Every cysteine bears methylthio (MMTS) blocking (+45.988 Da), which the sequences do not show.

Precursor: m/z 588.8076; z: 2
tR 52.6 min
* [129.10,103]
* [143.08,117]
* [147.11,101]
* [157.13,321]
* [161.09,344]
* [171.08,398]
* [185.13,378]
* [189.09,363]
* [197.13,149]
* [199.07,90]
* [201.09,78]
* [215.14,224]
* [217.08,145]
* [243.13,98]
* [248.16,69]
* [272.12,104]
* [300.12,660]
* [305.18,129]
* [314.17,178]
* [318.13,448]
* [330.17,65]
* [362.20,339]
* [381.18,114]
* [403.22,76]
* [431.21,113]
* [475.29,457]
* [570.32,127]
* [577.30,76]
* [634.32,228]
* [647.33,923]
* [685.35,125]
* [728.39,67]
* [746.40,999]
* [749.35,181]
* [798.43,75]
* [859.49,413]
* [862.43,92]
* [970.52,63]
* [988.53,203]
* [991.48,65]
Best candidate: TSEIVGDIGGTK
Conf.: 0.99
Molecular formula: C49H85N13O20; Mass error: -2.3 ppm; Matched intensity: 75%; Protein: Nucleolar complex protein 2 homolog (AXG93_3233s1090, A0A176WB25); Organism: Marchantia polymorpha; Observed mass: 1175.601 Da; Order taken from the database: T1-S2, G6-D7
Assignments: 147.11 = y1 +K; 248.16 = y2 +T; 305.18 = y3 +G; 362.20 = y4 +G; 475.29 = y5 +I; 647.33 = y7 +GD; 746.40 = y8 +V; 859.49 = y9 +I; 988.53 = y10 +E; 189.09 = b2 +TS; 318.13 = b3 +E; 431.21 = b4 +I; 129.10 = y1-H2O; 728.39 = y8-H2O; 970.52 = y10-H2O; 171.08 = b2-H2O; 300.12 = b3-H2O; 161.09 = a2; 403.22 = a4; 199.07 = int SE-H2O; 215.14 = int EI-CO; 217.08 = int SE; 243.13 = int EI; 272.12 = int VGD; 330.17 = int SEI

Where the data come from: Species sampled: Marchantia polymorpha. Proteolysis was carried out with trypsin. The fragmentation method was HCD, and the measurements were made on Orbitrap Exploris 480.